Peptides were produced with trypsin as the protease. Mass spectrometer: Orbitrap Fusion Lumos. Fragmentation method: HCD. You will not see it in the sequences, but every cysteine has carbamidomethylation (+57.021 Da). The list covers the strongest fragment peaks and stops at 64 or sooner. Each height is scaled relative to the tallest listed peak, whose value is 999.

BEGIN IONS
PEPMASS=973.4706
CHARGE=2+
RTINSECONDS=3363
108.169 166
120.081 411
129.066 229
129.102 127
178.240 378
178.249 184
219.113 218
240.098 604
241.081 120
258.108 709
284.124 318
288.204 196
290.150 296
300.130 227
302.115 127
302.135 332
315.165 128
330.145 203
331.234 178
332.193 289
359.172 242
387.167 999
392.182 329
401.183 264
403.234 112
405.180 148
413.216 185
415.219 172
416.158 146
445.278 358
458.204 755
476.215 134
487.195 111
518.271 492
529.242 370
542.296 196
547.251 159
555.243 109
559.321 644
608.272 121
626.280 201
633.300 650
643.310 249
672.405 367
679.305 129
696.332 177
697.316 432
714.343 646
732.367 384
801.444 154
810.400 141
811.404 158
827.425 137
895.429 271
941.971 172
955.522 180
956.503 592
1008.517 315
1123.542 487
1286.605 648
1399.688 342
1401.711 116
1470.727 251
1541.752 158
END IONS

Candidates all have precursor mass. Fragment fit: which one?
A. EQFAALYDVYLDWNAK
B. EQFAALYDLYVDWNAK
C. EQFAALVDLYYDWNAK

Choice B, EQFAALYDLYVDWNAK. Match counts for b and y ions: 13 for A, 15 for B and 11 for C.

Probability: 99%
Peak labels:
  332.19 y3
  518.27 y4
  633.30 y5
  732.37 y6
  895.43 y7
  1008.52 y8
  1123.54 y9
  1286.61 y10
  1399.69 y11
  1470.73 y12
  1541.75 y13
  258.11 b2
  405.18 b3
  476.22 b4
  547.25 b5
  129.10 y1-H2O
  315.17 y3-NH3
  240.10 b2-H2O
  241.08 b2-NH3
  387.17 b3-H2O
  458.20 b4-H2O
  529.24 b5-H2O
  643.31 b6-NH3
  219.11 FA internal
  290.15 FAA internal
  302.12 DW internal
  392.18 LYD internal
  401.18 VDW internal
  403.23 FAAL internal
  416.16 DWN internal
  487.20 DWNA internal
  555.24 YDLY internal
  120.08 immonium F